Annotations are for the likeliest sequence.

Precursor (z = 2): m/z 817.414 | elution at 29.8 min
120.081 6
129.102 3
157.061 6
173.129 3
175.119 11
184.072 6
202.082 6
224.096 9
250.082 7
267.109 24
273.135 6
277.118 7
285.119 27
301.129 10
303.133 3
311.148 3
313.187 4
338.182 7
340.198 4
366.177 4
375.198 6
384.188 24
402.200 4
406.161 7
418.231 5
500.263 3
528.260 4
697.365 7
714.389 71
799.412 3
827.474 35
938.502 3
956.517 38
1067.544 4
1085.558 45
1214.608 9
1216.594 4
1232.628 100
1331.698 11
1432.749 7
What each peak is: 175.119 (y(1)), 375.198 (y(3)), 714.389 (y(6)), 827.474 (y(7)), 956.517 (y(8)), 1085.558 (y(9)), 1232.628 (y(10)), 1331.698 (y(11)), 1432.749 (y(12)), 202.082 (b(2)), 303.133 (b(3)), 402.200 (b(4)), 697.365 (y(6)-17), 938.502 (y(8)-18), 1067.544 (y(9)-18), 1214.608 (y(10)-18), 184.072 (b(2)-18), 285.119 (b(3)-18), 384.188 (b(4)-18), 277.118 (internal FE), 340.198 (internal PNK), 406.161 (internal FEE), 120.081 (Imm-F)
ID: [+57.0215]-GSTVFEELPNKAER
Certainty: favoured, 65%

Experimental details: The analysed material came from Mus musculus. Digested with trypsin. Analysis was carried out on Q Exactive HF.